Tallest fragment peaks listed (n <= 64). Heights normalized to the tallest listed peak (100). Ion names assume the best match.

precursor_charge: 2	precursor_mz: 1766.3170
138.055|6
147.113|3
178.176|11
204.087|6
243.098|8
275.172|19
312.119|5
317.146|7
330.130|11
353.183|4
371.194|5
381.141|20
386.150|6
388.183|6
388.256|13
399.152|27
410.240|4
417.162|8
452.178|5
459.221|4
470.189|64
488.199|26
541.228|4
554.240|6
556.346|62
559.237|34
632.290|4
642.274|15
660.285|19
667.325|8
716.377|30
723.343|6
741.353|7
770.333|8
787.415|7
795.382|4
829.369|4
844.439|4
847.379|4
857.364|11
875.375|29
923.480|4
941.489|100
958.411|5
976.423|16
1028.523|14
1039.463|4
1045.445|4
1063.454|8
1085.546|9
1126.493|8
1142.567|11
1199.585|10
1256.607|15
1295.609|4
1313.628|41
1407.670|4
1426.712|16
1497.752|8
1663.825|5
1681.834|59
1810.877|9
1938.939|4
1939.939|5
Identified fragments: y1 at 147.113 | y3 at 275.172 | y4 at 388.256 | y6 at 556.346 | y7 at 716.377 | y8 at 787.415 | y9 at 844.439 | y10 at 941.489 | y11 at 1028.523 | y12 at 1085.546 | y13 at 1142.567 | y14 at 1199.585 | y15 at 1256.607 | y16 at 1313.628 | y17 at 1426.712 | y18 at 1497.752 | y20 at 1681.834 | y21 at 1810.877 | y23 at 1938.939 | b2 at 243.098 | b3 at 330.130 | b4 at 417.162 | b5 at 488.199 | b6 at 559.237 | b7 at 660.285 | b9 at 875.375 | y16-18 at 1295.609 | y20-18 at 1663.825 | b3-18 at 312.119 | b4-18 at 399.152 | b5-18 at 470.189 | b6-18 at 541.228 | b7-18 at 642.274 | b8-18 at 770.333 | b9-18 at 857.364 | a7 at 632.290 | a9 at 847.379 | internal TQS at 317.146 | internal SPSV at 371.194 | internal PGAC[Carbamidomethyl] at 386.150 | internal ATQS at 388.183 | internal PALGA at 410.240 | internal PGAC[Carbamidomethyl]PA at 554.240 | y23 13C at 1939.939
Proposed sequence: [Acetyl]-AESSAATQSPSVSSSSSGAEPSALGGGGGSPGAC[Carbamidomethyl]PALGAK
P(correct): 99%
Theoretical neutral mass: 3530.6067 Da
Precursor error: +3.6 ppm
Share of listed intensity explained: 85%
Bond coverage: 26 of 39
Neutral mass: 3530.619 Da
Stretches of unproven order: A1-E2, Q8-S9, P10-S17, G18-A19, P21-S22, P35-A36, G38-A39

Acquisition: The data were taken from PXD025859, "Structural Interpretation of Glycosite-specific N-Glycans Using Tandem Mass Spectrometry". Conditions of this sample: organism: Mus musculus; material: brain; treatment: hexosaminidase. The proteins underwent trypsin digestion. These are HCD spectra acquired on Orbitrap Fusion Lumos.